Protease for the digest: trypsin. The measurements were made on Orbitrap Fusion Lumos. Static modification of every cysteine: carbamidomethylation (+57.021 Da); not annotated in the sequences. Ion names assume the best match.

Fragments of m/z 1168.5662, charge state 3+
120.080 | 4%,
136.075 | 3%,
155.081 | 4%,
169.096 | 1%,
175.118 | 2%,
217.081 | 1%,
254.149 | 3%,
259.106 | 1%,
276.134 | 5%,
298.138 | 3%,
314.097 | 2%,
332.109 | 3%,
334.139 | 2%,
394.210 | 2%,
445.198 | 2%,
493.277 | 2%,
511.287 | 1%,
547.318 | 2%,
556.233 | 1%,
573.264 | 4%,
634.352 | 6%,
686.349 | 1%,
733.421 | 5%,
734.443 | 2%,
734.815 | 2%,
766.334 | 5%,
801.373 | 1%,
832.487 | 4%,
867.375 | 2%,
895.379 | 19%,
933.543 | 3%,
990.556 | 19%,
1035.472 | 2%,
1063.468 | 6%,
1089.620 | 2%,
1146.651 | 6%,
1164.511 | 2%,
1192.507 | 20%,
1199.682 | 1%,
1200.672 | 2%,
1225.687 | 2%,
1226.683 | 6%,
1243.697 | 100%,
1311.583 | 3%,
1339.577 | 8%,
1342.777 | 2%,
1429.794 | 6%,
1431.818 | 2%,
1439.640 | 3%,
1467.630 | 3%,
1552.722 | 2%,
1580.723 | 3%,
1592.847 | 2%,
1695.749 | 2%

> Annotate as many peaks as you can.
175.118	y1
547.318	y5
634.352	y6
733.421	y7
832.487	y8
933.543	y9
990.556	y10
1089.620	y11
1146.651	y12
1243.697	y13
1342.777	y14
1429.794	y15
1592.847	y16
766.334	b6
895.379	b7
1063.468	b9
1192.507	b10
1339.577	b11
1467.630	b12
1580.723	b13
1695.749	b14
1225.687	y13-H2O
1226.683	y13-NH3
334.139	b3-H2O
1035.472	a9
1164.511	a10
1311.583	a11
1439.640	a12
1552.722	a13
155.081	internal PG
169.096	internal PA
217.081	internal DT
254.149	internal VPG
276.134	internal FQ
298.138	internal EPA
314.097	internal DDT-H2O
332.109	internal DDT
511.287	internal PGVGTV
573.264	internal PAEFQ
686.349	internal PAEFQI
120.080	imm F
136.075	imm Y

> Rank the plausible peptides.
TSYREEEPAEFQIDDTYSVPGVGTVVSGTTLR
Estimated probability: 0.99

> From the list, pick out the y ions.
y1, y5, y6, y7, y8, y9, y10, y11, y12, y13, y14, y15 and y16.

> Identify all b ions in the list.
b6, b7, b9, b10, b11, b12, b13 and b14.

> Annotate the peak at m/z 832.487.
What appears at m/z 832.487 is y8, namely the last 8 residues (VVSGTTLR), charge 1+.